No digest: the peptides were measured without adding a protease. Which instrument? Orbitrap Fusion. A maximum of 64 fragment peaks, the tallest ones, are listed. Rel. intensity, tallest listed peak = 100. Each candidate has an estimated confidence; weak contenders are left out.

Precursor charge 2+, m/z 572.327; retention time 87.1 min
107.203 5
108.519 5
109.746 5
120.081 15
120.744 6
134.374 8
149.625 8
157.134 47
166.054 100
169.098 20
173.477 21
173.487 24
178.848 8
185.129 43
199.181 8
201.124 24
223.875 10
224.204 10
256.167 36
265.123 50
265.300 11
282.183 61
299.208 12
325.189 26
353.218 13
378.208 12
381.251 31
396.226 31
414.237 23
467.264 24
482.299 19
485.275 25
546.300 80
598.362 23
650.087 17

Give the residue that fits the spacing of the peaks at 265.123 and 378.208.
The gap equals 113.085 and corresponds to leucine or isoleucine (L/I), which has a residue mass of 113.084.

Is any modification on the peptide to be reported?
Yes. Present: oxidation on M12.

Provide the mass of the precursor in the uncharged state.
1142.639 Da = 2 × (m/z − 1.00728).

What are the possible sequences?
{"ALAASALPALVM[Oxidation]": "99%"}

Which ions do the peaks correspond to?
a2 (157.134), y1 (166.054), int(PA) (169.098), b2 (185.129), y2-CH4SO (201.124), b3 (256.167), y2 (265.123), int(ALP) (282.183), int(ALPA) (353.218), y3 (378.208), int(PALV) (381.251), b5-H2O (396.226), b5 (414.237), b6-H2O (467.264), y5-CH4SO (482.299), b6 (485.275), y5 (546.300), b7 (598.362)

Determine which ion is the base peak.
The annotation at m/z 166.054 is y1, which stands for the last residue (M), charge 1+.

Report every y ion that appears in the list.
y1, y2, y3 and y5.

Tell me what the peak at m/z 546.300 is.
m/z 546.300 represents y5, namely the last 5 residues (PALVM), charge 1+.

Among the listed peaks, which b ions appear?
b2, b3, b5, b6 and b7.